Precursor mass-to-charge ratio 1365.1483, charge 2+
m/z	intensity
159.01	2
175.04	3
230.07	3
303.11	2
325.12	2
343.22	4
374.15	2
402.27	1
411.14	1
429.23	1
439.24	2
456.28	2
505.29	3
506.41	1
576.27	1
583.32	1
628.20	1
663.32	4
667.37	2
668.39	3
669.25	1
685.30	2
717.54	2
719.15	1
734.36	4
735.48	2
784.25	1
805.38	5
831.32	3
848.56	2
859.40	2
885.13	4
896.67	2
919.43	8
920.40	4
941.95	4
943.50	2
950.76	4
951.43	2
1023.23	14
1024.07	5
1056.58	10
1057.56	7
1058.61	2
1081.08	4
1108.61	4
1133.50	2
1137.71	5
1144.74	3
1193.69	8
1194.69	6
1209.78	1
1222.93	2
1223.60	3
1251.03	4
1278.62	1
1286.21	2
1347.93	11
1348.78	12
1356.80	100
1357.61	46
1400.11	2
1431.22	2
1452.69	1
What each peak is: 175.04 = y1, 505.29 = y4, 576.27 = y5, 663.32 = y6, 734.36 = y7, 805.38 = y8, 919.43 = y9, 1056.58 = y10, 1193.69 = y11, 885.13 = y16 2+, 1023.23 = y18 2+, 1137.71 = y20 2+, 230.07 = b2, 343.22 = b3, 456.28 = b4, 685.30 = b6, 439.24 = b4-NH3, 667.37 = b6-H2O, 668.39 = b6-NH3, 831.32 = b7-NH3, 943.50 = b8-H2O, 669.25 = b6-NH3 M+1, 735.48 = y7 M+1, 920.40 = y9 M+1, 1057.56 = y10 M+1, 1194.69 = y11 M+1
Possible sequences:
* QTIINDYITSQQMHHNAASAMAQR, 99%
Precursor mass error: +0.4 ppm
Bonds covered: 14 of 23
Source protein: Nuclear receptor corepressor 2 (Ncor2, Q9WU42)
Taxon: Mus musculus

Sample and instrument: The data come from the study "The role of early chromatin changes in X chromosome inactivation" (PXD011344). Taxonomy: Mus musculus. Experimental condition: strain: TX1072 female embryonic stem cell line or derived clone; material: embryonic stem cell nuclear extract; extract: anti-FLAG immunoprecipitation, on-bead digest. Proteins were cut into peptides with trypsin. Setup: Orbitrap Fusion, HCD. Expect fragment mass errors of up to 0.5 m/z.